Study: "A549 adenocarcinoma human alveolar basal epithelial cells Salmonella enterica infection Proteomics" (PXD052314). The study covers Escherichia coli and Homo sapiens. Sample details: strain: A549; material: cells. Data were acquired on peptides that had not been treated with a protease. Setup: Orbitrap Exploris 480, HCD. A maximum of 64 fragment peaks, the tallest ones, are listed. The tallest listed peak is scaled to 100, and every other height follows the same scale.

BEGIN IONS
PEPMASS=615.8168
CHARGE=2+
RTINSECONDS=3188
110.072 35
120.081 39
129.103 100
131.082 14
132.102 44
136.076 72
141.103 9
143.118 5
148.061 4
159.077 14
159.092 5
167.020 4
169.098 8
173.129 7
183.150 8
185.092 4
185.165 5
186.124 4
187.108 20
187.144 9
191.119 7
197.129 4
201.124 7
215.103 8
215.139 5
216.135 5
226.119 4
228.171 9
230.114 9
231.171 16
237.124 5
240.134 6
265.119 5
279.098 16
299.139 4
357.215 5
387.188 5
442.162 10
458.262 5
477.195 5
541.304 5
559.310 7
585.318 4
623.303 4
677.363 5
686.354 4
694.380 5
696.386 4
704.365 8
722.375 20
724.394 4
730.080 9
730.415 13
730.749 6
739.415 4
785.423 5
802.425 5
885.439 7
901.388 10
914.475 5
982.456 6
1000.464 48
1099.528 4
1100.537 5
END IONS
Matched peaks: y1 +L at 132.102; y2 +V at 231.171; b2 +VK at 228.171; b3 +E at 357.215; b4 +T at 458.262; b5 +T at 559.310; b6 +Y at 722.375; b7 +Y at 885.439; b8 +D at 1000.464; b9 +V at 1099.528; b5-H2O at 541.304; b6-H2O at 704.365; b8-H2O at 982.456; a6 at 694.380; YYD internal at 442.162; Y immonium at 136.076; b9 isotope at 1100.537
Best match: VKETTYYDVL - 99%
Molecular formula: C57H87N11O19
Explained intensity: 37%
Backbone bonds with an ion: 8 of 9
Protein: DnaJ homolog subfamily A member 1 (DNAJA1, P31689)
Residues: 2-11
Organism: Homo sapiens